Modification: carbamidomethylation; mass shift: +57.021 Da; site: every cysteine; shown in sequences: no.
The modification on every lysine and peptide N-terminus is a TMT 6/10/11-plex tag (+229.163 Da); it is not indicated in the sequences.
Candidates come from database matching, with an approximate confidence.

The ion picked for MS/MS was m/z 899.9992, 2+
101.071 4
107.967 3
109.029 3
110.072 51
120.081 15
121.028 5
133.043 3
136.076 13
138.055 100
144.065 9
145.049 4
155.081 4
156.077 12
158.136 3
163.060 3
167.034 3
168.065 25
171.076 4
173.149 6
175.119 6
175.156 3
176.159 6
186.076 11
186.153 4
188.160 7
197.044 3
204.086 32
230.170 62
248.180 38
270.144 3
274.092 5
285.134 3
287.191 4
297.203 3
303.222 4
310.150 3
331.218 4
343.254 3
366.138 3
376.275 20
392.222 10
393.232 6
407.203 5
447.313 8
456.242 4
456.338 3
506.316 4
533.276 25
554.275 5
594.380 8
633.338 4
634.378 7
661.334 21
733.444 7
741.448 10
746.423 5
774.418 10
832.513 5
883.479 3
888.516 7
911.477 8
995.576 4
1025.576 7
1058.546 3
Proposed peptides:
- TSDQIHFFFAK (confidence 99%)
Chemical formula: C80[13C]8H129N17[15N]2O21
Error: +1.1 ppm
Precursor neutral mass: 1797.984 Da
Stretches of unproven order: S2-D3
Fragment annotation: intact tag 230.170, imm. H 110.072, b3 533.276, b4 661.334, y1 376.275, imm. F 120.081, b5 774.418, y4 741.448, y3 594.380, b6 911.477, y2 447.313, y6 1025.576, y5 888.516, a5 746.423, a1 303.222, b1 331.218, b6²⁺ 456.242, a4 633.338, imm. Q 101.071, b7 1058.546, a6 883.479

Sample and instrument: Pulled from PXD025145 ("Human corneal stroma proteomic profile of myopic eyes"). The sample was sourced from Homo sapiens. Lenticule stroma pooled, SDT lysis, FASP trypsin digestion, TMT labelling (6 channels), high-pH reversed-phase fractionation; nano-LC C18, Q Exactive positive mode, data-dependent top-10 HCD. Digestion was done with trypsin. The mass spectrometer used was Q Exactive, with HCD as the fragmentation method.